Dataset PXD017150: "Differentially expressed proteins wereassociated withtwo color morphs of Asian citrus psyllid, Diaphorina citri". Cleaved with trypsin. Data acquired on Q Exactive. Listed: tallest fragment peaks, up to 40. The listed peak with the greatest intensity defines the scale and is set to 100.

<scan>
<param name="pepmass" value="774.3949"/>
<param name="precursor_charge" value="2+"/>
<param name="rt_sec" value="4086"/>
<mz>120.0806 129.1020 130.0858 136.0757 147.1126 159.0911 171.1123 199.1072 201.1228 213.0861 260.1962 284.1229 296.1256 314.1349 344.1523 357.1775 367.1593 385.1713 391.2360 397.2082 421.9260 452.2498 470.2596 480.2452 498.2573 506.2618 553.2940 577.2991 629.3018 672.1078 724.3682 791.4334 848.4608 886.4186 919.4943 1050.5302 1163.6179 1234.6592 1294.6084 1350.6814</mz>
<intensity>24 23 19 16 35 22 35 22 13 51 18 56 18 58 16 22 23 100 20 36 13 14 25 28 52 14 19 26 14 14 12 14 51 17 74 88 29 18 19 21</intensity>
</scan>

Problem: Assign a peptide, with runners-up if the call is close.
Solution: TPDALMAGTIADMIK - 99%

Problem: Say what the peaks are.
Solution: y1 (147.1126), y2 (260.1962), y3 (391.2360), y4 (506.2618), y5 (577.2991), y7 (791.4334), y8 (848.4608), y9 (919.4943), y10 (1050.5302), y11 (1163.6179), y12 (1234.6592), b2 (199.1072), b3 (314.1349), b4 (385.1713), b5 (498.2573), b6 (629.3018), y1-H2O (129.1020), y1-NH3 (130.0858), b3-H2O (296.1256), b4-H2O (367.1593), b5-H2O (480.2452), a2 (171.1123), a4 (357.1775), a5 (470.2596), internal PD (213.0861), internal PDA (284.1229), internal PDAL (397.2082)

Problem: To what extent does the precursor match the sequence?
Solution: Computed m/z 774.3940, giving +1.1 ppm error.